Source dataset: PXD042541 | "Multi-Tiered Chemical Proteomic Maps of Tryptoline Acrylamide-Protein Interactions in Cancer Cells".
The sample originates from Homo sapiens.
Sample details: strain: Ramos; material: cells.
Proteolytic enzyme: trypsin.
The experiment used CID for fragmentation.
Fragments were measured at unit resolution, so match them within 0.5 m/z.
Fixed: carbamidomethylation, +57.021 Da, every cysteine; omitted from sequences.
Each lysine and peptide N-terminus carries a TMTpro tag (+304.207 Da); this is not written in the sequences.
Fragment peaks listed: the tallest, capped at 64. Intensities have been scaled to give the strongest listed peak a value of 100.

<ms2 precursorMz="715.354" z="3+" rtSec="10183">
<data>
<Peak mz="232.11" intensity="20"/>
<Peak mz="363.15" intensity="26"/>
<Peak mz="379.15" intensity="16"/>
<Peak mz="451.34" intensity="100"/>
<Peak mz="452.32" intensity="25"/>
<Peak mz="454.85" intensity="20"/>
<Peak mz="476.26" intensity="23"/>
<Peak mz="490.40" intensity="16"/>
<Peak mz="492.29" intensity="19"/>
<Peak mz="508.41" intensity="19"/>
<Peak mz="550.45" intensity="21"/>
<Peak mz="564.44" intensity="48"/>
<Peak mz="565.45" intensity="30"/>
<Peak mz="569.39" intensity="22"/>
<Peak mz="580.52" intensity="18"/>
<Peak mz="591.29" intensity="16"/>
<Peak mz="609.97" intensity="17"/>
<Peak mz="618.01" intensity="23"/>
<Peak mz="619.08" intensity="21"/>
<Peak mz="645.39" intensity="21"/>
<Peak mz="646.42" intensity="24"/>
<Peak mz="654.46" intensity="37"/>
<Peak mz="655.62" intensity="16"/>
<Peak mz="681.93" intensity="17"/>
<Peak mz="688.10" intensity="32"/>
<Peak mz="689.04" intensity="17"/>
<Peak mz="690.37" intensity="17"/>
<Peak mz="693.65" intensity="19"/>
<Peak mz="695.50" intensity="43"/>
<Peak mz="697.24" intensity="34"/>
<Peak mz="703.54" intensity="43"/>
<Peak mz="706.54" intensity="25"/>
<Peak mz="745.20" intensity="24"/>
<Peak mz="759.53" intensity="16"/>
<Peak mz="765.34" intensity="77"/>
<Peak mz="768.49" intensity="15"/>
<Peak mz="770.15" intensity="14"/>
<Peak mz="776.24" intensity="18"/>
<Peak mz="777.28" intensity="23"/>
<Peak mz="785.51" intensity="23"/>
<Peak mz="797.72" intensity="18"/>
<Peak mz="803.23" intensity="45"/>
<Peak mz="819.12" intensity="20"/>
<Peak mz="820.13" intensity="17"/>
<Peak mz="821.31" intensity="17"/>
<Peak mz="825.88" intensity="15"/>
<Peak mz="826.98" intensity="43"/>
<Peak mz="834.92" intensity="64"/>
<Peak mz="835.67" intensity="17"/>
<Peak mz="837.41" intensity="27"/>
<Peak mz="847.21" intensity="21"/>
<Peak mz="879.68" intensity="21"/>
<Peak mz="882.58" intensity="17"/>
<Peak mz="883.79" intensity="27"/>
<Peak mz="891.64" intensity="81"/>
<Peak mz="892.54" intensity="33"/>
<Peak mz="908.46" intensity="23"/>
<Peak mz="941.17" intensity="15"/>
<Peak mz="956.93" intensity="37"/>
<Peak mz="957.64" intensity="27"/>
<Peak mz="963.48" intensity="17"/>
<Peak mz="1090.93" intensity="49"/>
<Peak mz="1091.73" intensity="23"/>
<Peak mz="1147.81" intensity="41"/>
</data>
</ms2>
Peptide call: LDLMDAGTDAM[Oxidation]DVLMGR
How sure: probable
Alternative assignments: LDLMDAGTDAMDVLM[Oxidation]GR (unlikely)
These differ only in where the modification sits.
Modifications: oxidation on M11
Chemical formula: C82[13C]7H151N21[15N]2O31S3
Intensity explained: 30%
Cleavages seen: 9 of 16
Protein match: Dynamin-1-like protein (DNM1L, O00429)
Protein's organism: Homo sapiens
Residues whose order the peaks leave open: L1-L3, M4-A6, G7-D9, G16-R17
Annotated peaks (first sequence):
mz,ion
232.11,y2
363.15,y3
454.85,y8++
476.26,y4
591.29,y11++
609.97,b9-H2O++
645.39,b10-H2O++
646.42,b3
654.46,b10++
690.37,y6
759.53,b4-H2O
785.51,b12++
834.92,b13++
837.41,y7
882.58,b14-H2O++
891.64,b14++
908.46,y8
956.93,b15++
963.48,b6